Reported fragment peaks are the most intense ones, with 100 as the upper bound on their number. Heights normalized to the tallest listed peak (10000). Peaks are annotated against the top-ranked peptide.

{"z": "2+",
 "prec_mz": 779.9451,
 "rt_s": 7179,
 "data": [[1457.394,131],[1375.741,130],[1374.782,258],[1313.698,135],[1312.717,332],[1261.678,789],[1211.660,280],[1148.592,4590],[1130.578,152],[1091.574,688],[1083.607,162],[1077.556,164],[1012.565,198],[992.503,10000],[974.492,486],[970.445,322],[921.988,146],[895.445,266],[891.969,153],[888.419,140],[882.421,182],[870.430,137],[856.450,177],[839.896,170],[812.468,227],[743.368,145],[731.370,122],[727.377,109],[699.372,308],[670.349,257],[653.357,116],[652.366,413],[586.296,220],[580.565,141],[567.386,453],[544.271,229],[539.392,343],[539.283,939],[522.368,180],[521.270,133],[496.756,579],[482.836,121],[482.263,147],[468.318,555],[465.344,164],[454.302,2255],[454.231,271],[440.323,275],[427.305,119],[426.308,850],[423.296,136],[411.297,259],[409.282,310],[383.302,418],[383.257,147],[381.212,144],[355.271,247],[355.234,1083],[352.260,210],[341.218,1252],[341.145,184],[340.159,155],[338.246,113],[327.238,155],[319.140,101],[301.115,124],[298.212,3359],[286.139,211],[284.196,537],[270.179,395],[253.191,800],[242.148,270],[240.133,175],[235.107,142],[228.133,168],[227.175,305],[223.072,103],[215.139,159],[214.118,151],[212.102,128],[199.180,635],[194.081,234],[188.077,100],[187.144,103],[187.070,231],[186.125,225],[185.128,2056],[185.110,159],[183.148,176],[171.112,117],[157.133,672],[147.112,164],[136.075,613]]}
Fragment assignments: y1 +K (147.112), y3 +SF (381.212), y4 +T (482.263), y5 +G (539.283), y6 +I (652.366), y8 +NE (895.445), y9 +P (992.503), y9++ (496.756), y10 +V (1091.574), y11 +G (1148.592), y12 +I (1261.678), b2 +IA (185.128), b3 +L (298.212), b4 +I (411.297), b5 +G (468.318), b6 +V (567.386), y5-H2O (521.270), y9-H2O (974.492), y11-H2O (1130.578), a2 (157.133), a4 (383.302), a5 (440.323), a6 (539.392), internal IG (171.112), internal LI-CO (199.180), internal PN (212.102), internal LI (227.175), internal SF (235.107), internal IGV (270.179), internal LIG (284.196), internal PNE (341.145), internal ALIG (355.234), internal PNEI (454.231)
Leading candidate: IALIGVPNEIGTSFK (50%); alternatively IALLGVPNEIGTSFK (50%)
The sequence fits with Ile and with Leu.
Neutral mass: 1557.876 Da

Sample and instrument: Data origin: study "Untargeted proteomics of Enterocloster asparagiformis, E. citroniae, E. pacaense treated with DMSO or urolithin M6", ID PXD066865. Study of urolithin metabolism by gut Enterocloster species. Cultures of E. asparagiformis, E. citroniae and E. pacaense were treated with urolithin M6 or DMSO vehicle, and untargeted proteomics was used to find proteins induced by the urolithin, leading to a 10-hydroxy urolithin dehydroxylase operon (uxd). Conditions of this sample: material: cell lysate; treatment: vehicle (DMSO); time: 4 h. Protease: trypsin. The experiment used Orbitrap Fusion as its mass spectrometer.